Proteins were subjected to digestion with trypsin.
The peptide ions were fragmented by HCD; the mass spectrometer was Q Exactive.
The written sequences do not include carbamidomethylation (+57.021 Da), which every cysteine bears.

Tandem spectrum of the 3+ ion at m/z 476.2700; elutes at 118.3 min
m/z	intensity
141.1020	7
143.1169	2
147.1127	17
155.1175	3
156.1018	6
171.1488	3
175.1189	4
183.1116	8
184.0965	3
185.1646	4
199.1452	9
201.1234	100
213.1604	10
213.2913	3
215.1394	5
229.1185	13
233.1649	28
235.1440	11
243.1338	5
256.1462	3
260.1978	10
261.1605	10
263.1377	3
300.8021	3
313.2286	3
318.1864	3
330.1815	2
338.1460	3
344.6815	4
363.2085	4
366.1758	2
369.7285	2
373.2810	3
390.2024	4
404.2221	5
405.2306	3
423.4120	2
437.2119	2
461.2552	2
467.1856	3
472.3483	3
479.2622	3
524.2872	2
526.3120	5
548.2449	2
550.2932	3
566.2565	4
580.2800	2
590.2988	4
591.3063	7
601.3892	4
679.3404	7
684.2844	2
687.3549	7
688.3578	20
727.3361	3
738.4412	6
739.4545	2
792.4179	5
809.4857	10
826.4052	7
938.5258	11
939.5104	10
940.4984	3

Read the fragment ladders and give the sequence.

Precursor (3+) at m/z 476.2700: neutral mass 1425.788 Da.

From the C-terminus, the y series, with water plus one proton (19.018) as its origin:
y1 147.1127: +128.0949 = K
y2 260.1978: +113.0851 = L/I
y3 373.2810: +113.0832 = L/I
y4 472.3483: +99.0673 = V
y5 601.3892: +129.0409 = E
y6 738.4412: +137.0520 = H
y7 809.4857: +71.0445 = A
y8 938.5258: +129.0401 = E
Between the last y ion and the whole peptide (MH+): 488.27 = an unassigned stretch

Take a proton (1.007) as the start and read the b series from the N-terminus:
b2 229.1185: +228.1112 = perhaps D + L/I, or E + V, or M + P (order unknown)
b? 826.4052: +597.2867 = an unassigned stretch

Given the precursor mass, the b ion at 229.1185 and the y ion at 938.5258 break bonds that are 260.16 apart: perhaps F + L/I (order unknown)

That gives [gap 228.1112][gap 260.16]EAHEVLLK; these steps do not settle the rest. L stands for leucine or isoleucine, which have the same mass.

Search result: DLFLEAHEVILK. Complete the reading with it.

The gap of 228.1112 is DL, calculated 228.111.
The gap of 260.16 is FL, calculated 260.152.
Peptide mass: 1425.787 Da (calculated).

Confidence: 0.99
What each peak is: 147.1127 is y1, 185.1646 is int(VI-CO), 201.1234 is a2, 213.1604 is int(VI), 215.1394 is int(LE-CO), 229.1185 is b2, 233.1649 is int(LF-CO), 243.1338 is int(LE), 260.1978 is y2, 261.1605 is int(LF), 338.1460 is int(EAH), 366.1758 is int(HEV), 369.7285 is y6 2+, 373.2810 is y3, 390.2024 is int(FLE), 437.2119 is int(AHEV), 461.2552 is y8-NH3 2+, 467.1856 is int(EAHE), 472.3483 is y4, 479.2622 is int(HEVI), 526.3120 is y9 2+, 601.3892 is y5, 738.4412 is y6, 809.4857 is y7, 826.4052 is b7, 938.5258 is y8